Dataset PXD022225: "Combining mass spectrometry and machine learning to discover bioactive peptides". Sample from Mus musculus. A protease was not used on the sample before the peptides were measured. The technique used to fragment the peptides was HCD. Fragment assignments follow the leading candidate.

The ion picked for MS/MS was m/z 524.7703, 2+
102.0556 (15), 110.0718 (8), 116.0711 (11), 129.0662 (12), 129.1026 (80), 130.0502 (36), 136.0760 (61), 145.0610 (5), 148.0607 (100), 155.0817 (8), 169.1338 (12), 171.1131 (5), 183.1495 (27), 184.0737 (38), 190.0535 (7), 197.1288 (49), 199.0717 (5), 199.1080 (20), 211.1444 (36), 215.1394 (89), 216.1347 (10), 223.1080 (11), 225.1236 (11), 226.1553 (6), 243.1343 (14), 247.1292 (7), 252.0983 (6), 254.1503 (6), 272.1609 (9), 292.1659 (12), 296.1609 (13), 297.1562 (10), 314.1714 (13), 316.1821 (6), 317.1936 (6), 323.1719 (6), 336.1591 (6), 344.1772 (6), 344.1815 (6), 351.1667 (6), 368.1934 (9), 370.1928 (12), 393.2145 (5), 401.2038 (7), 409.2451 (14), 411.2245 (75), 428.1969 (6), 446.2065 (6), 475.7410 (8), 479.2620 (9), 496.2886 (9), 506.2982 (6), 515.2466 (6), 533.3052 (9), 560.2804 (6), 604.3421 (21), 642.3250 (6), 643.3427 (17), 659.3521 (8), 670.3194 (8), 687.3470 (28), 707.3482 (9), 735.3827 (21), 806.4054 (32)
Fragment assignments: 148.0607 = y(1)+ | 247.1292 = y(2)+ | 344.1815 = y(3)+ | 401.2038 = y(4)+ | 515.2466 = y(5)+ | 643.3427 = y(6)+ | 806.4054 = y(7)+ | 243.1343 = b(2)+ | 130.0502 = y(1)-H2O+ | 225.1236 = b(2)-H2O+ | 687.3470 = b(6)-H2O+ | 344.1772 = b(6)-H2O++ | 102.0556 = a(1)+ | 215.1394 = a(2)+ | 254.1503 = int. GPV | 368.1934 = int. NGPV | 136.0760 = Y immonium
Putative peptide: EIYKNGPVE - 99%
PTMs: none | Formula: C47H73N11O16 | Monoisotopic mass: 1047.5237 Da | Precursor mass error: +2.3 ppm | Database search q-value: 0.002 | From protein: Cathepsin B (Ctsb, P10605) | Position in protein: 242-250 | Taxon: Mus musculus | Residues the ladder does not order: E1-I2